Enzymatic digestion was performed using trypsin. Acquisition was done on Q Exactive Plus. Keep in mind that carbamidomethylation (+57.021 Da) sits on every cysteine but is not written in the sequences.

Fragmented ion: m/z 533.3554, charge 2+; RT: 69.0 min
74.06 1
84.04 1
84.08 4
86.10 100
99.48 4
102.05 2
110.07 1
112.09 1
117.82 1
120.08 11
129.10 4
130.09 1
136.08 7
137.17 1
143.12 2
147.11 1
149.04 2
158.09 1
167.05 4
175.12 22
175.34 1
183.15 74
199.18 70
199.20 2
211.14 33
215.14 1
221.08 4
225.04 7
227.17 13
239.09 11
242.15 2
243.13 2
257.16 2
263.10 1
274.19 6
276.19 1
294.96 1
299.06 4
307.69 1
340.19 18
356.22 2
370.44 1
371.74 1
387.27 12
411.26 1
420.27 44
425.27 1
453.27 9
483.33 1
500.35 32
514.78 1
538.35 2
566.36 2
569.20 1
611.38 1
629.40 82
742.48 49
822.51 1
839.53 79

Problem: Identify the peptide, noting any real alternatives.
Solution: LIPLEILVR, probability 0.99

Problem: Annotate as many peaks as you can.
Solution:
- immonium L/I, 86.10
- y5, 629.40
- y7, 839.53
- internal-IP-28, 183.15
- a2, 199.18
- y6, 742.48
- y7^2, 420.27
- internal-IP, 211.14
- y4, 500.35
- y1, 175.12
- internal-PLE, 340.19
- b2, 227.17
- y3, 387.27
- internal-IPLE, 453.27
- y2, 274.19
- internal-LE, 243.13
- b5, 566.36
- immonium E, 102.05
- internal-LEI, 356.22
- y2-17, 257.16
- y5-18, 611.38
- immonium E-18, 84.04
- internal-LE-28, 215.14
- y7-17, 822.51
- y6^2, 371.74
- immonium R-17, 112.09
- y4-17, 483.33
- y1-17, 158.09
- y7-18^2, 411.26

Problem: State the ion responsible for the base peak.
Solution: m/z 86.10 is immonium L/I: the immonium ion of leucine or isoleucine.

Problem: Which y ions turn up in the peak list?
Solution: y1, y2, y3, y4, y5, y6 and y7.

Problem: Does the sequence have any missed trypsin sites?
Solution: The peptide contains none.